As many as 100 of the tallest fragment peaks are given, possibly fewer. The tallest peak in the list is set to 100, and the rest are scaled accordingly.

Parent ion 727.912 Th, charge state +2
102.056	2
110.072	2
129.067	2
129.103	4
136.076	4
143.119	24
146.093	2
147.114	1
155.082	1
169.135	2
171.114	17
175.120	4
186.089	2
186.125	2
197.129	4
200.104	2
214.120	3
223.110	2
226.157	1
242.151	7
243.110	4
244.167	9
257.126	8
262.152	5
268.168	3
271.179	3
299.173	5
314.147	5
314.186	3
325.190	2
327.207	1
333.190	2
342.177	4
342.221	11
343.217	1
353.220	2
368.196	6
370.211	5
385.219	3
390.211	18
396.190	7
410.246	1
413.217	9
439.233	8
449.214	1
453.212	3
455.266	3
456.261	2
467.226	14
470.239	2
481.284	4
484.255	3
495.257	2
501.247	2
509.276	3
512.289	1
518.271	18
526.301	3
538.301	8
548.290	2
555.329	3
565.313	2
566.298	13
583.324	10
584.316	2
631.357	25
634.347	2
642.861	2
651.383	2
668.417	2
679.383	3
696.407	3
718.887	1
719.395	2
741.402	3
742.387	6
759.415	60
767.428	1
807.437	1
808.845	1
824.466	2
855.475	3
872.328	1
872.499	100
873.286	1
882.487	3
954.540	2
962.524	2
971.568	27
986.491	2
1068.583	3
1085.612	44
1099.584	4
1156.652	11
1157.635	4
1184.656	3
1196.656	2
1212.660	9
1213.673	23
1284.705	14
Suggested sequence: GIAGANVIQLQGASR (confident)
Modified residues: none | Monoisotopic mass: 1453.8001 Da | Share of listed intensity explained: 77% | Protein's organism: Acididesulfobacillus acetoxydans
Assignments:
129.07: internal-AG
143.12: a2
171.11: b2
175.12: y1
186.09: internal-AN
186.13: internal-NV-28
200.10: internal-AGA
214.12: internal-NV
242.15: b3
243.11: internal-GAN
257.13: internal-QGA
262.15: y2
271.18: a4
299.17: b4
314.15: internal-AGAN
327.21: internal-NVI
333.19: y3
342.18: internal-GANV
370.21: b5
390.21: y4
455.27: internal-NVIQ
456.26: a6
467.23: b6-17
484.26: b6
501.25: y5-17
518.27: y5
555.33: a7
565.31: b7-18
566.30: b7-17
583.32: b7
631.36: y6
634.35: y13-17^2
642.86: y13^2
668.42: a8
679.38: b8-17
696.41: b8
719.40: precursor-17^2
741.40: y7-18
742.39: y7-17
759.42: y7
807.44: b9-17
824.47: b9
855.48: y8-17
872.50: y8
954.54: y9-17
971.57: y9
1068.58: y10-17
1085.61: y10
1156.65: y11
1213.67: y12
1284.71: y13

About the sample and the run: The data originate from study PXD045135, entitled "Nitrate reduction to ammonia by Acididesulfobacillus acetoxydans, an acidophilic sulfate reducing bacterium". The sample originates from Acididesulfobacillus acetoxydans. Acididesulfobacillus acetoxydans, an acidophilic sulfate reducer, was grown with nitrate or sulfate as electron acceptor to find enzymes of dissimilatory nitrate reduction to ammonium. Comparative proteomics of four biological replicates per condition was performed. The protease used was trypsin. The spectra come from Orbitrap Exploris 480, and fragmentation was by HCD.